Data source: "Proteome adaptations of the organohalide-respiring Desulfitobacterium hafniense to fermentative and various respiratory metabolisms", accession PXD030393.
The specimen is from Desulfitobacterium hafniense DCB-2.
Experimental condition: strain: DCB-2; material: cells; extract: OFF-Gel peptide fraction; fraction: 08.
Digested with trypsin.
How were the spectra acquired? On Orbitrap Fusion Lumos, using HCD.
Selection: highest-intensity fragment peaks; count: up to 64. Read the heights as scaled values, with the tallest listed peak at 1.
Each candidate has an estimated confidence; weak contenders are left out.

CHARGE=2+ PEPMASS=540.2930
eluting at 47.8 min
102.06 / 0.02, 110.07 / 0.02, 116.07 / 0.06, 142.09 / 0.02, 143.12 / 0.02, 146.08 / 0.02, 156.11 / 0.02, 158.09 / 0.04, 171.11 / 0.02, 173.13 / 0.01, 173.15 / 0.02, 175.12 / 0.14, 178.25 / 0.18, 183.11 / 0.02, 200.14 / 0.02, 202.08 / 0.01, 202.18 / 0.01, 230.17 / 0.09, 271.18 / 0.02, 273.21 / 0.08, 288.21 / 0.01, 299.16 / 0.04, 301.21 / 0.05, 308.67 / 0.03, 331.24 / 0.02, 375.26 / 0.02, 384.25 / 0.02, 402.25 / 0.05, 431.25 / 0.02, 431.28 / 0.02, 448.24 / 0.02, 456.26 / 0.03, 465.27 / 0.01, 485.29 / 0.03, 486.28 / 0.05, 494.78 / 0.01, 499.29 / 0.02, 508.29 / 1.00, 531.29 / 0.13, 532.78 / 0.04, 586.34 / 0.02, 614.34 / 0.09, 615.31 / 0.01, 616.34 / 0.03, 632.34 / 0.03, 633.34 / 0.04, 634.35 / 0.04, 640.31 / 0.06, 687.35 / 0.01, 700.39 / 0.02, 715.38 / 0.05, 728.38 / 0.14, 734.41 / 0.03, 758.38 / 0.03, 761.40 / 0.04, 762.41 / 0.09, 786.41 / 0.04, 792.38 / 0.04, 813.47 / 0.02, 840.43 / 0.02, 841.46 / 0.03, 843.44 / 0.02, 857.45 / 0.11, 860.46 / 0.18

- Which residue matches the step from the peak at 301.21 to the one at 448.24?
  The distance between the peaks is 147.03, which fits the residue mass of methionine (M) with oxidation, 147.04.

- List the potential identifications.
  [TMT6plex]-AM[Oxidation]TENLR
Est. probability: 0.99
Runners-up: -

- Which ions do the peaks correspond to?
  imm. E	102.06
y1-NH3	158.09
y1	175.12
cleaved tag	230.17
y2-NH3	271.18
a1	273.21
y2	288.21
b1	301.21
b2-CH4SO	384.25
y3	402.25
b2	448.24
b3-CH4SO	485.29
parent-CH4SO++	508.29
y4	531.29
b4-CH4SO	614.34
y5-NH3	615.31
y5	632.34
y6-CH4SO	715.38
b5-CH4SO	728.38
b5	792.38
b6-CH4SO	841.46

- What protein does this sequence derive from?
  Methyl-accepting chemotaxis sensory transducer (Dhaf_2112, B8FS10), residues 256 to 262.

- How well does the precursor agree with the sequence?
  The calculated m/z equals 540.2895; accordingly, the error equals +6.5 ppm.